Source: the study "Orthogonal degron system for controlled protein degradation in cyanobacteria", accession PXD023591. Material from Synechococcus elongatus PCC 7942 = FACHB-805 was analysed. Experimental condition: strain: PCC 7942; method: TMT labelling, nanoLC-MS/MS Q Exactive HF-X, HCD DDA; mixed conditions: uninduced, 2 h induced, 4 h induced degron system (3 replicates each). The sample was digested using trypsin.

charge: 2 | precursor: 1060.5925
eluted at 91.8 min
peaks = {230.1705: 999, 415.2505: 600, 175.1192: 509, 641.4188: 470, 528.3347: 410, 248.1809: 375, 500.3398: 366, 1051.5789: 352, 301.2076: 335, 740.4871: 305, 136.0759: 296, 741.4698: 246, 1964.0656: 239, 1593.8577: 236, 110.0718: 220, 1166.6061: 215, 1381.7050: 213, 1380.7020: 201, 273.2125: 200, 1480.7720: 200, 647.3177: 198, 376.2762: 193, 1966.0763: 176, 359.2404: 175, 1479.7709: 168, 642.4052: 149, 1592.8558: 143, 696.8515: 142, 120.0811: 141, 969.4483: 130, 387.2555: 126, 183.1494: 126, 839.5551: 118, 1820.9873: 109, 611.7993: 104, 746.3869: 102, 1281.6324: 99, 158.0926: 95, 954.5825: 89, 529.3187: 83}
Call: (+229.16)-ANILVVDDSSLYLELAR
Chance of being right: 0.99
Lower-ranked matches: none found
Mods: a TMT 6/10/11-plex tag on the N-terminus; Molecular formula: C92[13C]4H159N22[15N]O30; Calculated mass: 2119.1728 Da; Precursor mass error: -1.1 ppm; Intensity explained: 72%; Bond coverage: 10 of 16; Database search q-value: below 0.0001; Precursor neutral mass: 2119.170 Da; Residues the ladder does not order: S9-E14, L15-A16
Matched peaks: 175.12 y1, 359.24 y3, 1051.58 y9, 1166.61 y10, 1281.63 y11, 1380.70 y12, 1479.77 y13, 1592.86 y14, 301.21 b1, 415.25 b2, 528.33 b3, 641.42 b4, 740.49 b5, 839.56 b6, 954.58 b7, 158.09 y1-NH3, 273.21 a1, 387.26 a2, 500.34 a3, 136.08 immonium Y, 230.17 tag ion, 1381.71 y12 13C, 1480.77 y13 13C, 1593.86 y14 13C